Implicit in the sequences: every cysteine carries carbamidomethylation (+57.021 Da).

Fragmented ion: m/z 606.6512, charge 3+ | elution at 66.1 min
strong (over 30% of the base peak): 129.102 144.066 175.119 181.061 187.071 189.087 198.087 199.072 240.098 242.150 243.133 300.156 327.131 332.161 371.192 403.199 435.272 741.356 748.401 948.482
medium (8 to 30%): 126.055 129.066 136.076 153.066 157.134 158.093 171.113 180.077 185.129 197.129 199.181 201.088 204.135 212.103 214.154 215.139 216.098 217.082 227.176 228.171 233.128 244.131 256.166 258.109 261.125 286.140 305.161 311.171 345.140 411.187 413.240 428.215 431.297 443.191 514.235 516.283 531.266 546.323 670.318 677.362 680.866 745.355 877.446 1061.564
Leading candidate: DTQIGELIAEAMDKVGK
Confidence: 99%
Chemical formula: C77H132N20O28S
Cleavages seen: 11 of 16
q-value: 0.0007
Fragment annotation: y2 at 204.135 | y4 at 431.297 | y5 at 546.323 | y6 at 677.362 | y7 at 748.401 | y8 at 877.446 | y9 at 948.482 | y10 at 1061.564 | y13²⁺ at 680.866 | b2 at 217.082 | b3 at 345.140 | y1-H2O at 129.102 | b2-H2O at 199.072 | b3-H2O at 327.131 | a2 at 189.087 | internal-IGE at 300.156 | internal-IGEL at 413.240 | internal-QIGE at 428.215

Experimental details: Biological source: Streptomyces peucetius subsp. caesius. Proteolysis: trypsin. Spectra from Q Exactive HF, fragmentation method HCD.